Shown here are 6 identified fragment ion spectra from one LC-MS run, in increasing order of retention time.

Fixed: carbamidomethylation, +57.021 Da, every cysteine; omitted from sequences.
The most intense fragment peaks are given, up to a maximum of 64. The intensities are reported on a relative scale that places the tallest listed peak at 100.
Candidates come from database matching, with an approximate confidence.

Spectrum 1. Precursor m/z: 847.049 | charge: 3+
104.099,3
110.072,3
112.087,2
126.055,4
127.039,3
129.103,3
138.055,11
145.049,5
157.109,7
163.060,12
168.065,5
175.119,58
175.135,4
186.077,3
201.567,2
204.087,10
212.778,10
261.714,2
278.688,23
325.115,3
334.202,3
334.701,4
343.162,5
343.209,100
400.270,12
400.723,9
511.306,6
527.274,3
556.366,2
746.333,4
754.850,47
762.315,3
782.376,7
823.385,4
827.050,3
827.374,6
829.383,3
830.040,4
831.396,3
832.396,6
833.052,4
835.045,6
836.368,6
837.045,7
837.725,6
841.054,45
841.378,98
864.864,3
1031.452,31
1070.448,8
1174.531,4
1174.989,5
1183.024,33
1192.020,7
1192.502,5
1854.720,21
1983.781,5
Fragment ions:
m/z 175.119: y1 +R
m/z 400.270: y3 +PK
m/z 556.366: y4 +R
m/z 278.688: y4(2+)
m/z 343.209: y5(2+) +E
m/z 400.723: y6(2+) +D
m/z 754.850: y14(2+)
m/z 1192.020: y22(2+)
m/z 527.274: b4
m/z 829.383: b7 +QSS
m/z 1031.452: b9 +SD
m/z 762.315: b15(2+)
m/z 1854.720: b18 +SED
m/z 1983.781: b19 +E
m/z 1070.448: b20(2+) +R
m/z 1183.024: b22(2+) +PK
m/z 157.109: y1-H2O
m/z 334.202: y5-H2O(2+)
m/z 334.701: y5-NH3(2+)
m/z 746.333: y14-NH3(2+)
m/z 841.054: parent-H2O(3+)
m/z 841.378: parent-NH3(3+)
m/z 112.087: Imm-R-NH3
Possible identities:
  RQNQQSSSDSGSSSSSEDERPKR (90%)
Calculated mass: 2538.1291 Da | Protein match: Serine/arginine repetitive matrix protein 1 (SRRM1, Q8IYB3) | Precursor neutral mass: 2538.125 Da

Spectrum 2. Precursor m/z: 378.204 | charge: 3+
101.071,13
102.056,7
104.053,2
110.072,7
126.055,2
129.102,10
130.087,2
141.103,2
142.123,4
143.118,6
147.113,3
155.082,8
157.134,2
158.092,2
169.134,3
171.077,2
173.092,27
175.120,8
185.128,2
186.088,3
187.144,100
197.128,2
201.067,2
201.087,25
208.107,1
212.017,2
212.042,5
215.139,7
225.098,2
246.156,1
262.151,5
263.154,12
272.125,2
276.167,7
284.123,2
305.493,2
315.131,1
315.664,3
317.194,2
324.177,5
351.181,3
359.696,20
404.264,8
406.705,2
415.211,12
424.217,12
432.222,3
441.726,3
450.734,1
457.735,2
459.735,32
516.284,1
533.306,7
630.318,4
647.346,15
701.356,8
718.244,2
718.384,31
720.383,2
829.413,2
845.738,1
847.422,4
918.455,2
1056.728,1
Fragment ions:
m/z 147.113: y1 +K
m/z 718.384: y6
m/z 359.696: y6(2+)
m/z 847.422: y7 +E
m/z 424.217: y7(2+)
m/z 918.455: y8 +A
m/z 459.735: y8(2+)
m/z 516.284: y9(2+) +I
m/z 215.139: b2 +TI
m/z 129.102: y1-H2O
m/z 130.087: y1-NH3
m/z 701.356: y6-NH3
m/z 351.181: y6-NH3(2+)
m/z 829.413: y7-H2O
m/z 450.734: y8-H2O(2+)
m/z 197.128: b2-H2O
m/z 187.144: a2
m/z 157.134: internal IA-CO
m/z 173.092: internal AE-CO
m/z 185.128: internal IA
m/z 201.087: internal AE
m/z 102.056: Imm-E
m/z 104.053: Imm-M
Possible identities:
  TIAELEPMTK (95%)
Calculated mass: 1131.5846 Da | Protein match: V-set and immunoglobulin domain-containing protein 1 (VSIG1, Q86XK7) | Precursor neutral mass: 1131.590 Da

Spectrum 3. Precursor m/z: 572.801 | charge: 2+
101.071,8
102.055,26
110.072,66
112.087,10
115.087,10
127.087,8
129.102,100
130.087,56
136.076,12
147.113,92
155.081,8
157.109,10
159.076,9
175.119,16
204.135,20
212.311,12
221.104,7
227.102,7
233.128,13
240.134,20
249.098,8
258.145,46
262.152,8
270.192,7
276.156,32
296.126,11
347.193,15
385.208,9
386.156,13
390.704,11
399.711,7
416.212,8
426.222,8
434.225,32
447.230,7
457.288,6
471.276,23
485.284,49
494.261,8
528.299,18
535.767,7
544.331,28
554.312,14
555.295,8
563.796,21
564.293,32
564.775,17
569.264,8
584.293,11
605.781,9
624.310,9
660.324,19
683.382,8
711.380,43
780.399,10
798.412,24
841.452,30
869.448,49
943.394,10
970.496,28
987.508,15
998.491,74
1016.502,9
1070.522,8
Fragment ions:
m/z 147.113: y1 +K
m/z 276.156: y2 +E
m/z 347.193: y3 +A
m/z 434.225: y4 +S
m/z 660.324: y6 +PE
m/z 270.192: b2 +RL
m/z 485.284: b4 +SQ
m/z 711.380: b6 +PE
m/z 798.412: b7 +S
m/z 399.711: b7(2+)
m/z 869.448: b8 +A
m/z 998.491: b9 +E
m/z 129.102: y1-H2O
m/z 130.087: y1-NH3
m/z 258.145: y2-H2O
m/z 416.212: y4-H2O
m/z 780.399: b7-H2O
m/z 390.704: b7-H2O(2+)
m/z 426.222: b8-H2O(2+)
m/z 457.288: a4
m/z 683.382: a6
m/z 841.452: a8
m/z 970.496: a9
m/z 563.796: parent-H2O(2+)
m/z 564.293: parent-NH3(2+)
m/z 159.076: internal SA
m/z 227.102: internal PE
m/z 101.071: Imm-Q
m/z 102.055: Imm-E
m/z 112.087: Imm-R-NH3
Possible identities:
  RLSQPESAEK (99%)
Calculated mass: 1143.5884 Da | Protein match: Apoptotic chromatin condensation inducer in the nucleus (ACIN1, Q9UKV3) | Precursor neutral mass: 1143.587 Da

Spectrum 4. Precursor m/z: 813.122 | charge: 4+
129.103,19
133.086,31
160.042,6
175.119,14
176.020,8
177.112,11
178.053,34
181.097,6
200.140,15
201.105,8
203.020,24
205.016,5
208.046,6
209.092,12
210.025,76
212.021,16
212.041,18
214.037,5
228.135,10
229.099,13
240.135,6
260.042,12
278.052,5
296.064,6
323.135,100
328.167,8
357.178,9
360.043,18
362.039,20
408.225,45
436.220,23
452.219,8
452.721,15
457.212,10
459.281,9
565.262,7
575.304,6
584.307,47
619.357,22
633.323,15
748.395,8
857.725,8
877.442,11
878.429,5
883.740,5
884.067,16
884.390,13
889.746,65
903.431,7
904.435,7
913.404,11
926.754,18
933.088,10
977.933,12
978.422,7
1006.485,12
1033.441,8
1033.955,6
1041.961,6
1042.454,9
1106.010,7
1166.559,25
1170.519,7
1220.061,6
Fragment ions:
m/z 175.119: y1 +R
m/z 619.357: y5
m/z 748.395: y6 +E
m/z 877.442: y7 +E
m/z 1006.485: y8 +E
m/z 913.404: y15(2+)
m/z 977.933: y16(2+) +E
m/z 1041.961: y17(2+) +Q
m/z 1106.010: y18(2+) +K
m/z 1170.519: y19(2+) +E
m/z 1220.061: y20(2+) +V
m/z 889.746: y22(3+) +PM
m/z 1033.441: y17-NH3(2+)
m/z 209.092: b2-H2O
m/z 323.135: b3-H2O
m/z 436.220: b4-H2O
m/z 565.262: b5-H2O
m/z 328.167: internal PMV
m/z 357.178: internal NLE
m/z 457.212: internal EPMV
m/z 1042.454: y17(2+) isotope
Possible identities:
  EPNLEPMVEKQESENSCNKEEEPVFTR (90%)
Calculated mass: 3248.4602 Da | Protein match: Protein PRRC2C (PRRC2C, Q9Y520) | Precursor neutral mass: 3248.459 Da

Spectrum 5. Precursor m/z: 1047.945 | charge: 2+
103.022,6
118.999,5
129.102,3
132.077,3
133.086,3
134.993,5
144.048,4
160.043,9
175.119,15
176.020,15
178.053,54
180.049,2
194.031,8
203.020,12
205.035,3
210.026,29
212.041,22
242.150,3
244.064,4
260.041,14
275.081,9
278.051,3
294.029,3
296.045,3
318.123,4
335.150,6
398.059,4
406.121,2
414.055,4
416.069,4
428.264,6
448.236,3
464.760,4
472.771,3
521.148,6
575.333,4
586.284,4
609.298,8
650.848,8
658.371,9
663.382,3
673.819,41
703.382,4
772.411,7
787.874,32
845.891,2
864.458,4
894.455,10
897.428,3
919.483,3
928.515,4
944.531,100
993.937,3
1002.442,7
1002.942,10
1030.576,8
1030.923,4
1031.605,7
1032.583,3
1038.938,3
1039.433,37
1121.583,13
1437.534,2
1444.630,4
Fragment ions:
m/z 175.119: y1 +R
m/z 335.150: y2 +C
m/z 448.236: y3 +L
m/z 658.371: y5 +PL
m/z 772.411: y6 +N
m/z 928.515: y7 +R
m/z 609.298: y9(2+) +CE
m/z 673.819: y10(2+) +E
m/z 787.874: y12(2+) +ID
m/z 275.081: b2 +NC
m/z 406.121: b3 +M
m/z 521.148: b4 +D
m/z 318.123: y2-NH3
m/z 1444.630: y11-NH3
m/z 1038.938: parent-H2O(2+)
m/z 1039.433: parent-NH3(2+)
Possible identities:
  NCMDIDECERNPLLCR (99%)
Calculated mass: 2093.8751 Da | Protein match: Fibrillin-2 (FBN2, P35556) | Precursor neutral mass: 2093.875 Da

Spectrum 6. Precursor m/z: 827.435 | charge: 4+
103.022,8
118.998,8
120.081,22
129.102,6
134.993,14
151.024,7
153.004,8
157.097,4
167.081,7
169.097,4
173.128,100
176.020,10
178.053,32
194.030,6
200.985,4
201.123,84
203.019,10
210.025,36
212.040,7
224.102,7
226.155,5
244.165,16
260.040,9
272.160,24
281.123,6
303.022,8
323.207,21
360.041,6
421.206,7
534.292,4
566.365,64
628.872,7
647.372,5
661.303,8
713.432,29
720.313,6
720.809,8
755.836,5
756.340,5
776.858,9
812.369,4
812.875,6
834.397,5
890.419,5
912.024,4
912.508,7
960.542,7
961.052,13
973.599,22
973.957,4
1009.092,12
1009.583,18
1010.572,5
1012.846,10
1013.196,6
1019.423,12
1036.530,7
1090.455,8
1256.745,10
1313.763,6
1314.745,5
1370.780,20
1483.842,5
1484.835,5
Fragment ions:
m/z 244.165: y2 +PK
m/z 566.365: y5 +PPK
m/z 713.432: y6 +F
m/z 1256.745: y11
m/z 628.872: y11(2+)
m/z 1313.763: y12 +G
m/z 1370.780: y13 +G
m/z 912.024: y17(2+)
m/z 201.123: b2 +TV
m/z 272.160: b3 +A
m/z 129.102: y1-H2O
m/z 226.155: y2-H2O
m/z 173.128: a2
m/z 169.097: internal AP
m/z 323.207: internal PPK
m/z 421.206: internal PPPE
m/z 534.292: internal PPPEL
m/z 647.372: internal PPPELL
m/z 120.081: Imm-F
Possible identities:
  TVAPSTCSKPTCPPPELLGGPSVFIFPPKPK (90%)
Calculated mass: 3305.7192 Da | Precursor neutral mass: 3305.711 Da

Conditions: Biological source: Homo sapiens. Conditions of this sample: treatment: anti-DDX4 immunoprecipitation; extract: immunoprecipitate. enzyme=trypsin. Spectra were recorded on LTQ Orbitrap Elite using HCD fragmentation.